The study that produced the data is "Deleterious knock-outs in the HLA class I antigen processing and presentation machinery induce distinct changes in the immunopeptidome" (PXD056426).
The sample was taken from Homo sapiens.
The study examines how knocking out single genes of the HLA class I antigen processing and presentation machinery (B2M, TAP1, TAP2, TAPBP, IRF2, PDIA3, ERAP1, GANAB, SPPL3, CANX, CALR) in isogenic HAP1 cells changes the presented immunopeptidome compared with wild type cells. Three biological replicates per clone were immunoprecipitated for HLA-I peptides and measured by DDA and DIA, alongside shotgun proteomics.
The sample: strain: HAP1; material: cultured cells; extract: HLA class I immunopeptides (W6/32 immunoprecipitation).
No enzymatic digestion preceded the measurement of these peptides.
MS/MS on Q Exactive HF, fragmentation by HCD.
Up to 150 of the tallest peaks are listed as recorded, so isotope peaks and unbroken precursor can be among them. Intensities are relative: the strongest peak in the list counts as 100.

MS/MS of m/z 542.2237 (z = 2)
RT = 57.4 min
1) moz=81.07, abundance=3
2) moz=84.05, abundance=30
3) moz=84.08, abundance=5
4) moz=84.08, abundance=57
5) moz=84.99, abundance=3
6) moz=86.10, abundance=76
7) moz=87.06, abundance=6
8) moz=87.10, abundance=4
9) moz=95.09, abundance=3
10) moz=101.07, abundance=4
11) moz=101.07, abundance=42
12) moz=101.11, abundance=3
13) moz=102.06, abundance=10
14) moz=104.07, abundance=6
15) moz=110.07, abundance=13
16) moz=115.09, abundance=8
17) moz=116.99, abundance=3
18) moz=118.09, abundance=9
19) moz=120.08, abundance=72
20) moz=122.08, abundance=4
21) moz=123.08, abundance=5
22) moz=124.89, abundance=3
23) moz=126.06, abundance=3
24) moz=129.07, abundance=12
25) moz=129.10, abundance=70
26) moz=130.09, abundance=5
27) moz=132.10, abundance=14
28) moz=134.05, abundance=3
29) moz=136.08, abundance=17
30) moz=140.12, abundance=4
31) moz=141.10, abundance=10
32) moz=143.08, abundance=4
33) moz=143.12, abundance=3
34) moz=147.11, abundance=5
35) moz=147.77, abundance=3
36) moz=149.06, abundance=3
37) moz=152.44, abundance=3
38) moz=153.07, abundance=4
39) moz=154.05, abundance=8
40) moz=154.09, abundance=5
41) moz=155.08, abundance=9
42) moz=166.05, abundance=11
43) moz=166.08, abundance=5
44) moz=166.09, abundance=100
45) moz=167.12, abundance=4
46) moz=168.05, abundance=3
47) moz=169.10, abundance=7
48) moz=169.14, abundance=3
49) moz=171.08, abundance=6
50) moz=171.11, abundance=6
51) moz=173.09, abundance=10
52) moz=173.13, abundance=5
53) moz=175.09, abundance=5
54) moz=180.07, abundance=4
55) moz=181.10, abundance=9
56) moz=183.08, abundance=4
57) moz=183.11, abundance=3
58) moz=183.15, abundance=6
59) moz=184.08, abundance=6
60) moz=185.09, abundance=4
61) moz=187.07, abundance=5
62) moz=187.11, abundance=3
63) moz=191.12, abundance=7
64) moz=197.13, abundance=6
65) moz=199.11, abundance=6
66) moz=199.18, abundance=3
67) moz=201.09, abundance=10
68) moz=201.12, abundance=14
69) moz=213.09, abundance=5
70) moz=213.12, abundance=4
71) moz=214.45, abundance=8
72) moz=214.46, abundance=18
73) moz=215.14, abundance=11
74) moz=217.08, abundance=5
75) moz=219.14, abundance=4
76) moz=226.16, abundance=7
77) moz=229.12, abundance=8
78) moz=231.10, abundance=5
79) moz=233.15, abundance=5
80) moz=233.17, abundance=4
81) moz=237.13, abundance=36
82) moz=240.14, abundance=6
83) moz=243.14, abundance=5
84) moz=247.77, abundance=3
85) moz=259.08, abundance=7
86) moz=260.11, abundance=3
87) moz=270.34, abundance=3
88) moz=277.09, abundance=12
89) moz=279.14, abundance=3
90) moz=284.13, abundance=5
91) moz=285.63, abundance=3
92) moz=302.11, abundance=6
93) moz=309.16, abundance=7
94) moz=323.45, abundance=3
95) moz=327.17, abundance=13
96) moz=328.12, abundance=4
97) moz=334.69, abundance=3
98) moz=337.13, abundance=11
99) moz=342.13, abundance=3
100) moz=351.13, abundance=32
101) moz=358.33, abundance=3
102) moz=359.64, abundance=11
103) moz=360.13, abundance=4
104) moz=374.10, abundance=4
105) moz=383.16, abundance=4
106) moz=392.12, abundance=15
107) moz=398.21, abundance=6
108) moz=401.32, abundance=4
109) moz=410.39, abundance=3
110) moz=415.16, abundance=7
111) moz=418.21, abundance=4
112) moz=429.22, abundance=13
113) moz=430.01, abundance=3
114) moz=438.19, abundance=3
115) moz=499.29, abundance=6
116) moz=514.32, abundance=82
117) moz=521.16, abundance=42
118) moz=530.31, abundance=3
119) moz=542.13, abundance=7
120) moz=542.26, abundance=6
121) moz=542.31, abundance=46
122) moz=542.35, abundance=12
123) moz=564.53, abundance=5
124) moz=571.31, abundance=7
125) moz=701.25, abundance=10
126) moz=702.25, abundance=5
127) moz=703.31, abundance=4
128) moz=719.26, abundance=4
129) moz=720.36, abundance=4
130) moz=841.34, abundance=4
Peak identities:
ion	m/z
imm E-H2O	84.05
imm Q	101.07
imm E	102.06
imm F	120.08
y1	166.09
b2-CH4SO	213.09
y2	237.13
b2-H2O	259.08
b2	277.09
internal PTQ-H2O	309.16
internal PTQ	327.17
b3-CH4SO	328.12
internal DEP	342.13
b3-H2O	374.10
b3	392.12
internal PTQA	398.21
b4	521.16
b6-H2O	701.25
b6-H2O iso1	702.25
b6	719.26
Top candidate: M(+15.99)EDEPTQAF (confidence 0.99)
PTMs: oxidation on M1 | Error: +9.4 ppm | Intensity explained: 31% | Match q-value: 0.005 | Source protein: Mediator of DNA damage checkpoint protein 1 (MDC1, Q14676) | Position in protein: 714-722 | Organism: Homo sapiens | Measured neutral mass: 1082.433 Da | Order not fixed by the main ion series: M1-E2, P5-T6